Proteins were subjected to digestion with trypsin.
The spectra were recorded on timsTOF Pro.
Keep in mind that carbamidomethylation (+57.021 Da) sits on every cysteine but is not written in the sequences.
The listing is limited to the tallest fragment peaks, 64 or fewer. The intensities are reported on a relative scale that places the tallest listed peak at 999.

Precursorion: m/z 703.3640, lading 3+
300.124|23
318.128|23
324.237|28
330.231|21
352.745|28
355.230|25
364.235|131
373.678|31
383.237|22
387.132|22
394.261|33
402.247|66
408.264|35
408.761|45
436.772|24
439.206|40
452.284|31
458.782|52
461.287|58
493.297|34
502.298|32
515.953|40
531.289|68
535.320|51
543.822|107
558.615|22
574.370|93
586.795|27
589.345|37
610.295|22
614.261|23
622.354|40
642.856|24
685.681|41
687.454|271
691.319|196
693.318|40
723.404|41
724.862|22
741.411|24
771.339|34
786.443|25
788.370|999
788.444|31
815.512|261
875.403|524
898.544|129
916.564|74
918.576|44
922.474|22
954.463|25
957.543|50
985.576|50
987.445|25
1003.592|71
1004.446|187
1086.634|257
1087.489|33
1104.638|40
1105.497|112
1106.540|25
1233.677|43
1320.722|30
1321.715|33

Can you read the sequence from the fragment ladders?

The precursor's neutral mass is 2107.070 Da, given m/z 703.3640 and charge 3+.

For the y series, read from the C-terminus and start from water plus a proton (19.018):
y? 402.247: +383.229 = an unresolved gap
y? 531.289: +129.042 = E
y? 691.319: +160.030 = C(+57.02)
y? 788.370: +97.051 = P
y? 875.403: +87.033 = S
y? 1004.446: +129.043 = E
y? 1105.497: +101.051 = T
What remains between the final y ion and the whole peptide (MH+)? 1002.58 = an unresolved gap

b-ion series, N-terminus onward, starting at 1.007 (a proton):
b? 364.235: +363.228 = an unresolved gap
b? 461.287: +97.052 = P
b? 574.370: +113.083 = L/I
b? 687.454: +113.084 = L/I
b? 815.512: +128.058 = Q
b? 916.564: +101.052 = T
b? 1003.592: +87.028 = S
b? 1104.638: +101.046 = T
b? 1233.677: +129.039 = E
b? 1320.722: +87.045 = S

The steps fix [363.228 Da]PLLQTSTESPCE[383.229 Da], where a mass stands for residues that they leave open. Mass does not tell L from I, so L stands for either.

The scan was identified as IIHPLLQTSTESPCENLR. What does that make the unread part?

IIH weighs 363.227, for the gap of 363.228.
NLR weighs 383.228, for the gap of 383.229.
Calculated mass 2107.073 Da; observed 2107.070 Da.

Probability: 99%
Interpreted peaks: y6 (788.370) | y7 (875.403) | b6 (687.454) | b7 (815.512) | b10-H2O (1086.634) | y5 (691.319) | y8 (1004.446) | b3 (364.235) | b8-H2O (898.544) | y9 (1105.497) | b10-H2O++ (543.822) | b5 (574.370) | b8 (916.564) | b9 (1003.592) | y4 (531.289) | y3 (402.247) | b4 (461.287) | b8++ (458.782) | b9-H2O (985.576) | b11 (1233.677) | b10 (1104.638) | b7++ (408.264) | b9-H2O++ (493.297) | y6-NH3 (771.339) | y9-H2O (1087.489) | b12 M+1 (1321.715) | b9++ (502.298) | int. PLLQ (452.284) | b12 (1320.722) | int. PCENL (614.261) | int. STE (318.128) | int. PCE (387.132)